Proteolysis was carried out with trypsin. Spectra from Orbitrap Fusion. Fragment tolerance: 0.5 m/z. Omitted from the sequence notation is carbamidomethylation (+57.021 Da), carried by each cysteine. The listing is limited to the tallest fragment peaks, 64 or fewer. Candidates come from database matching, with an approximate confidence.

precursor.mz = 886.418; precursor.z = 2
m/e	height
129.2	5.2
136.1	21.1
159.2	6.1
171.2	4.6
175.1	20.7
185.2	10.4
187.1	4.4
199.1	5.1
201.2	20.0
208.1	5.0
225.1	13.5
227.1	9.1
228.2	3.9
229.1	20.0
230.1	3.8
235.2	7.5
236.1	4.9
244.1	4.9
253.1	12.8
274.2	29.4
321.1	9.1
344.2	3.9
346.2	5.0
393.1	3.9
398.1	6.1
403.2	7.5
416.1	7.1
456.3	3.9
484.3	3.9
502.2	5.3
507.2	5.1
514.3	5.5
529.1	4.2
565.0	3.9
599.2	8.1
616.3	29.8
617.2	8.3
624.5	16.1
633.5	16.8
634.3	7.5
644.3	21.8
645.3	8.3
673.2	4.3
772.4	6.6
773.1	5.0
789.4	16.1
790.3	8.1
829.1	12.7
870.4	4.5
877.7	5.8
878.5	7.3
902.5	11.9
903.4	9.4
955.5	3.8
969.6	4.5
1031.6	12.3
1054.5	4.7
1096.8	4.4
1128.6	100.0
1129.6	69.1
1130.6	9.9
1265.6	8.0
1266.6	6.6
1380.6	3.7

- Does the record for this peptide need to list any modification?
  Nope.

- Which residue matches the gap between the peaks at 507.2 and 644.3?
  The interval measures 137.1 and matches histidine (H), residue mass 137.1.

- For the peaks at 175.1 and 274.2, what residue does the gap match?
  Measured gap 99.1 versus residue mass 99.1: a match to valine (V).

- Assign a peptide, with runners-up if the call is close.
  DLYDHPEIAWEEVR - 0.99

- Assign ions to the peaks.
  y1 at 175.1, y2 at 274.2, y3 at 403.2, y6 at 789.4, y7 at 902.5, y8 at 1031.6, y9 at 1128.6, y9²⁺ at 565.0, y10 at 1265.6, y10²⁺ at 633.5, y11 at 1380.6, y13²⁺ at 829.1, b2 at 229.1, b4 at 507.2, b5 at 644.3, b7 at 870.4, b9 at 1054.5, y4-H2O at 514.3, y10-H2O²⁺ at 624.5, a2 at 201.2, a5 at 616.3, a8 at 955.5, imm(Y) at 136.1, imm(W) at 159.2, b5 isotope at 645.3, y6 isotope at 790.3, y9 isotope at 1129.6, y10 isotope at 1266.6

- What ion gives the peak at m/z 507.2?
  Ion b4 is the peak at m/z 507.2: the first 4 residues (DLYD), charge 1+.

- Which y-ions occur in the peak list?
  y1, y2, y3, y6, y7, y8, y9, y10, y11 and y13.

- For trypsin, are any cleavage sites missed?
  None were missed.